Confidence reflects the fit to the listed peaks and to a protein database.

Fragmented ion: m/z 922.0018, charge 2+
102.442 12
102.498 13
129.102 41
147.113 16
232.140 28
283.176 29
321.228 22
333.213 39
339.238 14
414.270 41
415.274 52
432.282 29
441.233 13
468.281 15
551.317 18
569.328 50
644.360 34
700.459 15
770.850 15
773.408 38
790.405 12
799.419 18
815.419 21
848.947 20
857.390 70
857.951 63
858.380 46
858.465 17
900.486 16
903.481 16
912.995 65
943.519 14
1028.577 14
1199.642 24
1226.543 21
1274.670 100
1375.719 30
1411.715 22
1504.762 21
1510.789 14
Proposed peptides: {"KPLETPSFKGNPDVSVK": "99%"}
Modifications: none
Elemental formula: C83H135N21O26
Intensity explained: 68%
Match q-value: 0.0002
Protein: Xin actin-binding repeat-containing protein 1 (XIRP1, Q702N8)
Residues: 1681-1697
Species: Homo sapiens
Neutral mass: 1841.989 Da
Fragment assignments: 129.102 = y1-H2O, 147.113 = y1, 321.228 = b3-H2O, 333.213 = y3, 339.238 = b3, 414.270 = y4-H2O, 432.282 = y4, 441.233 = internal PLET, 468.281 = b4, 551.317 = b5-H2O, 569.328 = b5, 644.360 = y6, 790.405 = b15-H2O(2+), 799.419 = b15(2+), 815.419 = y8, 848.947 = b16(2+), 857.951 = y16(2+), 900.486 = b8, 912.995 = precursor-H2O(2+), 943.519 = y9, 1028.577 = b9, 1199.642 = b11, 1274.670 = y12, 1375.719 = y13, 1411.715 = b13, 1504.762 = y14, 1510.789 = b14

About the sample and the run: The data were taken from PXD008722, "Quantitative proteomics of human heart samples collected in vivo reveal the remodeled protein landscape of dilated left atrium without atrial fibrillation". The sample comes from Homo sapiens. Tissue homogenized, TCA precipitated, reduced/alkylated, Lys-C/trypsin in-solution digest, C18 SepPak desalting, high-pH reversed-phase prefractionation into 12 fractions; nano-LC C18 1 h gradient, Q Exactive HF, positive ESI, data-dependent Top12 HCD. The sample: material: right atrium biopsy; clinical group: mitral valve regurgitation; fraction: 1. Proteolysis was carried out with trypsin. Spectra were acquired by HCD fragmentation.